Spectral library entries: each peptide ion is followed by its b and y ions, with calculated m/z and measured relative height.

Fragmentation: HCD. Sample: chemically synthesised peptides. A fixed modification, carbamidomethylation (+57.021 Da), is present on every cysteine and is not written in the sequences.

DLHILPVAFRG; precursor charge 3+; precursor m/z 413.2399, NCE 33
225.627 (rel. int. 0.01) <y4++>
229.118 (rel. int. 0.02) <b2>
232.140 (rel. int. 0.03) <y2>
296.676 (rel. int. 0.01) <b5++>
323.687 (rel. int. 0.06) <y6++>
345.203 (rel. int. 0.05) <b6++>
366.177 (rel. int. 0.42) <b3>
379.209 (rel. int. 0.21) <y3>
450.246 (rel. int. 1.00) <y4>
479.261 (rel. int. 0.40) <b4>
549.314 (rel. int. 0.22) <y5>
592.345 (rel. int. 0.43) <b5>
646.367 (rel. int. 0.11) <y6>
689.398 (rel. int. 0.04) <b6>

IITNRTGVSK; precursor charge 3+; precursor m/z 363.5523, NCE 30
147.113 (rel. int. 0.25) <y1>
227.175 (rel. int. 0.06) <b2>
234.145 (rel. int. 0.31) <y2>
381.217 (rel. int. 0.04) <y7++>
431.741 (rel. int. 1.00) <y8++>
488.283 (rel. int. 0.44) <y9++>
491.282 (rel. int. 0.06) <y5>
647.383 (rel. int. 0.04) <y6>
761.426 (rel. int. 0.12) <y7>
862.474 (rel. int. 0.18) <y8>

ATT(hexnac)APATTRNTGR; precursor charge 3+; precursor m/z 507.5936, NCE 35
173.092 (rel. int. 0.29) <b2>
175.119 (rel. int. 0.26) <y1>
232.140 (rel. int. 0.07) <y2>
333.188 (rel. int. 0.06) <y3>
352.694 (rel. int. 0.05) <y6++>
403.217 (rel. int. 0.02) <y7++>
438.736 (rel. int. 0.05) <y8++>
447.231 (rel. int. 0.15) <y4>
487.262 (rel. int. 1.00) <y9++>
522.781 (rel. int. 0.42) <y10++>
603.332 (rel. int. 0.02) <y5>
805.427 (rel. int. 0.02) <y7>
876.465 (rel. int. 0.03) <y8>
973.517 (rel. int. 0.30) <y9>
1044.554 (rel. int. 0.05) <y10>

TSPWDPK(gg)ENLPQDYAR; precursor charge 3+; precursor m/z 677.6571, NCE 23
189.087 (rel. int. 0.21) <b2>
375.182 (rel. int. 0.52) <y6++>
409.219 (rel. int. 0.04) <y3>
431.725 (rel. int. 0.04) <y7++>
524.246 (rel. int. 0.04) <y4>
587.246 (rel. int. 0.08) <b5>
641.807 (rel. int. 0.04) <b10++>
652.305 (rel. int. 0.06) <y5>
722.863 (rel. int. 0.56) <y11++>
749.358 (rel. int. 1.00) <y6>
780.376 (rel. int. 0.19) <y12++>
862.442 (rel. int. 0.04) <y7>
873.416 (rel. int. 0.10) <y13++>
921.942 (rel. int. 0.79) <y14++>
976.485 (rel. int. 0.06) <y8>
1105.527 (rel. int. 0.02) <y9>
1282.606 (rel. int. 0.06) <b10>